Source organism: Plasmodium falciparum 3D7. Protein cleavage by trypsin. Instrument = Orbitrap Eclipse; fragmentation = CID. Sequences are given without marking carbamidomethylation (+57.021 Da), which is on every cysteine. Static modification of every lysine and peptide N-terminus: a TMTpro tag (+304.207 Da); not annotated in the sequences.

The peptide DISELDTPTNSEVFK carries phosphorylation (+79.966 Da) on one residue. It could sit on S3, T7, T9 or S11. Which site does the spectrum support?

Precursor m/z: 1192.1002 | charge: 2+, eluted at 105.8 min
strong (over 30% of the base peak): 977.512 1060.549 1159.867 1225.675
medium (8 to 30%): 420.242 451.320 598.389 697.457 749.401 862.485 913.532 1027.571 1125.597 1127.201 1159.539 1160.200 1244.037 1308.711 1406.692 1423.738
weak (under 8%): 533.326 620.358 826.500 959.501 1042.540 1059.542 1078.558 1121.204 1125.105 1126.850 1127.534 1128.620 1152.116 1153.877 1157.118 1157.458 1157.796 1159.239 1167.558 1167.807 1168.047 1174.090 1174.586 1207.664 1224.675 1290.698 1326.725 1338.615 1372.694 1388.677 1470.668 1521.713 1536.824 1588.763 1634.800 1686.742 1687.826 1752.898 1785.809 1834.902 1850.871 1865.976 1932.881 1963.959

The position is T7, as in DISELDT[Phospho]PTNSEVFK. The evidence from y7 at 1128.620 and y8 at 1225.675 fits T7 and not T9. T7 accounts for b4 at 749.401, b5 at 862.485 and b6 at 977.512, which S3 cannot do. T7 fits y5 at 913.532, y6 at 1027.571 and y8 at 1225.675; the alternative, S11, fails to.

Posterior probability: 99%
Explained peaks: 451.320 = y1; 598.389 = y2; 697.457 = y3; 826.500 = y4; 913.532 = y5; 1027.571 = y6; 1128.620 = y7; 1225.675 = y8; 1406.692 = y9; 1521.713 = y10; 1634.800 = y11; 1850.871 = y13; 1963.959 = y14; 420.242 = b1; 533.326 = b2; 620.358 = b3; 749.401 = b4; 862.485 = b5; 977.512 = b6; 1470.668 = b10; 1686.742 = b12; 1785.809 = b13; 1932.881 = b14; 1207.664 = y8-H2O; 1308.711 = y9-H3PO4; 1388.677 = y9-H2O; 1423.738 = y10-H3PO4; 1536.824 = y11-H3PO4; 1752.898 = y13-H3PO4; 1865.976 = y14-H3PO4; 959.501 = b6-H2O; 1060.549 = b7-H3PO4; 1338.615 = b9-H2O; 1372.694 = b10-H3PO4; 1588.763 = b12-H3PO4; 1687.826 = b13-H3PO4; 1834.902 = b14-H3PO4